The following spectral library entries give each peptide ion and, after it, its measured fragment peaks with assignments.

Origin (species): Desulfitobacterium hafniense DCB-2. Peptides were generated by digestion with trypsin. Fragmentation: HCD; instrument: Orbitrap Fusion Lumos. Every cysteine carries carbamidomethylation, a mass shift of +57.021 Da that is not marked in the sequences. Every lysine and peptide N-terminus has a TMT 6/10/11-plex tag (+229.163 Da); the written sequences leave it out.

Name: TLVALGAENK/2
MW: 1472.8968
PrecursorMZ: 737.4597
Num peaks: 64
173.150 50
175.157 40
176.160 91
178.251 47
186.154 42
188.160 96
213.161 23 LV internal
230.171 999 whole tag
230.178 45
242.151 30 ALG internal
259.198 21
284.198 24 LVA internal
287.193 105
303.225 188 a1
313.209 48
313.245 32
330.236 23
330.272 29
331.220 597 b1
372.283 30
376.278 223 y1
400.278 69
416.309 209 a2
426.294 91 b2-18
443.321 29
444.305 752 b2
473.295 41 y2-17
490.321 293 y2
505.285 26
515.378 152 a3
542.389 25
543.373 717 b3
586.416 58 a4
590.296 21
601.354 29 y3-18
614.411 706 b4
619.365 170 y3
690.402 158 y4
699.501 53 a5
715.447 26
727.495 266 b5
728.454 58 prec-18^2+
730.398 20 y5-17
747.424 586 y5
774.418 29
784.517 224 b6
855.555 136 b7
860.509 367 y6
913.536 24 y7-18
914.522 29 y7-17
931.546 507 y7
984.598 128 b8
1030.615 257 y8
1098.642 61 b9
1099.627 49
1116.652 67
1143.699 170 y9
1244.747 111
1297.775 24
1298.767 65
1301.775 33
1315.786 263
1316.784 346
1319.791 152
Confidence in the match: 99%

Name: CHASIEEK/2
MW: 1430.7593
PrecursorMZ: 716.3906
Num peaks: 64
101.052 55
106.909 62
106.926 54
110.072 177 immonium H
116.071 171
116.885 59
120.261 54
123.244 59
125.859 52
131.984 52
136.087 70
136.291 57
144.285 57
146.082 78
155.729 77
161.433 60
163.130 71
168.809 69
173.150 110
178.252 901
179.811 62
183.406 69
188.161 108
204.698 80
209.104 98
227.115 66
230.171 699 whole tag
230.177 74
255.466 71
261.146 80
313.733 80
331.219 100
362.207 201 a1
375.384 81
376.278 186 y1
390.203 248 b1
434.322 86
460.263 79
499.267 119 a2
505.322 202 y2
527.262 303 b2
560.331 75
572.738 76
588.323 131
598.299 161 b3
605.349 121
634.364 113 y3
643.983 85
652.354 999
685.333 161 b4
688.389 121
713.512 83
834.479 262 y5
886.341 77
905.517 234 y6
927.461 115 b6
940.826 79
987.994 83
1042.578 173 y7
1056.504 115 b7
1239.799 89
1273.648 207
1274.645 324
1276.655 196
Confidence in the match: 99%

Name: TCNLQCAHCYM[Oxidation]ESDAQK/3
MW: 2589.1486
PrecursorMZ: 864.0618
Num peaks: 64
110.072 999 immonium H
133.044 148 immonium C(cam)
155.094 110
178.250 250
178.256 131
181.109 99 AH-28 internal
186.153 59
209.104 85 AH internal
230.171 606 whole tag
296.108 195 CY-28 internal
298.098 193 HC internal
303.151 76
303.226 62 a1
324.103 58 CY internal
331.221 63 b1
337.183 68
359.694 133
369.136 117 CAH internal
376.278 401 y1
407.141 65
458.234 133
469.365 57
487.311 62 y2-17
491.251 162 b2
503.739 103
504.337 196 y2
575.375 619 y3
577.301 120 a3
593.789 204
605.295 767 b3
607.788 223 b8^2+
616.302 106
642.301 61
642.797 92
673.805 189
687.803 167 b9^2+
690.390 224
718.380 604 b4
735.407 80
755.338 58
777.435 343 y5
804.373 132
818.444 148 a5
846.439 681 b5
847.383 65
871.474 53
888.467 68 y6-18
906.479 220 y6
910.377 57
915.461 293
947.349 57
962.484 79
978.475 300 a6
986.496 163
989.445 53 b6-17
989.514 333 y7-64
1006.469 668 b6
1049.512 175 a7
1077.507 693 b7
1152.578 269 y8-64
1186.575 60 a8
1214.566 104 b8
1312.610 225 y9-64
1449.666 84 y10-64
Confidence in the match: 99%

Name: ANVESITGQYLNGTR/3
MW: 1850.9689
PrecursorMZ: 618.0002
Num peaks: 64
101.071 28 immonium Q
102.055 47 immonium E
116.071 29
120.081 59
133.086 52
136.076 106 immonium Y
158.093 36 y1-17
159.077 45 TG internal
166.087 37
169.061 27
173.129 41
175.087 33
175.120 102 y1
176.161 51
178.253 270
186.088 38 GQ internal
188.160 29
230.171 484 whole tag
230.179 36
269.125 27 TGQ-18 internal
273.213 41 a1
287.136 66 TGQ internal
301.209 58 b1
333.190 65 y3
343.255 37
349.246 104
376.278 171
377.241 307
394.267 79
415.253 220 b2
430.207 42 y4-17
447.233 104 y4
447.315 57
472.770 26
477.305 237
486.327 86 a3
487.276 26
505.300 999
514.322 230 b3
546.385 40
560.318 125 y5
561.792 34
590.390 203
597.355 28
615.371 46 a4
643.365 380 b4
674.842 32
701.409 25
702.402 67 a5
712.387 243 b5-18
723.382 157 y6
730.397 380 b5
815.486 46 a6
825.471 26 b6-18
834.415 47 y7-17
843.483 56 b6
851.440 72 y7
863.987 26
891.435 27 y8-17
908.463 193 y8
1009.511 155 y9
1010.514 160 y9 13C
1077.694 49
1210.636 27
Confidence in the match: 99%

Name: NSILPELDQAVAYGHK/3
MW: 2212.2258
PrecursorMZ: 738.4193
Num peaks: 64
101.071 35 immonium Q
110.072 49 immonium H
133.061 15
136.076 47 immonium Y
143.118 16 AV-28 internal
167.093 21 GH-28 internal
171.113 14 AV internal
178.251 17
195.088 21 GH internal
199.109 62 PE-28 internal
200.104 16 QA internal
207.114 18
227.104 202 PE internal
229.119 23 LD internal
230.171 165 whole tag
244.094 61 DQ internal
246.146 14
257.172 98 y2^2+
285.683 73 y3^2+
298.105 13
315.131 37 DQA internal
340.188 72 LPE internal
344.215 47 b1
357.179 28 LDQ internal
367.215 52 y4^2+
376.278 300 y1
377.739 15
402.734 34 y5^2+
403.253 27 a2
413.236 17 b2-18
431.248 192 b2
437.205 21
442.261 18
452.268 15 y6^2+
455.216 208 PELD internal
472.242 62
498.803 24
513.337 162 y2
516.337 87 a3
526.322 38 b3-18
543.349 15
544.332 404 b3
565.265 17
568.300 15
570.359 295 y3
583.275 82 PELDQ internal
629.421 50 a4
654.312 26 PELDQA internal
655.865 70
656.414 18
657.416 999 b4
733.423 231 y4
804.460 302 y5
855.518 42 a6
883.513 358 b6
903.529 120 y6
968.602 16 a7
974.566 58 y7
996.597 73 b7
1085.599 17 y8-17
1111.625 193 b8
1217.653 18 y9
1239.683 31 b9
1310.720 31 b10
Confidence in the match: 99%

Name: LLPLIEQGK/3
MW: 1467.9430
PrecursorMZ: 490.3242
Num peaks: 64
101.071 29 immonium Q
102.055 68 immonium E
120.081 58
141.066 15
147.077 17
159.092 20
166.087 14
169.061 23
173.150 16
176.160 22
178.249 26
178.255 45
183.150 17 LP-28 internal
186.153 18
188.160 19
195.077 13
211.145 26 LP internal
212.103 21
215.140 34 IE-28 internal
217.153 20 y2^2+
230.078 18
230.171 542 whole tag
230.178 23
240.099 81
243.135 36 IE internal
272.177 102
272.669 35 y3-17^2+
277.200 43
307.203 19
313.245 19
315.260 371 a1
324.229 13 LPL internal
328.185 31
329.204 13
330.271 14
342.272 42
343.256 999 b1
376.277 198 y1
377.240 37
428.346 41 a2
433.299 699 y2
442.287 20
442.325 22
446.334 28
455.338 13
456.340 910 b2
462.329 206
509.403 40
543.373 21
544.331 192 y3-17
553.393 140 b3
561.358 283 y3
638.482 221 a4
655.364 50
666.477 819 b4
672.390 81 y4-18
673.381 26 y4-17
677.291 18
681.380 14
690.401 245 y4
751.566 36 a5
779.561 143 b5
803.485 27 y5
908.605 37 b6
Confidence in the match: 99%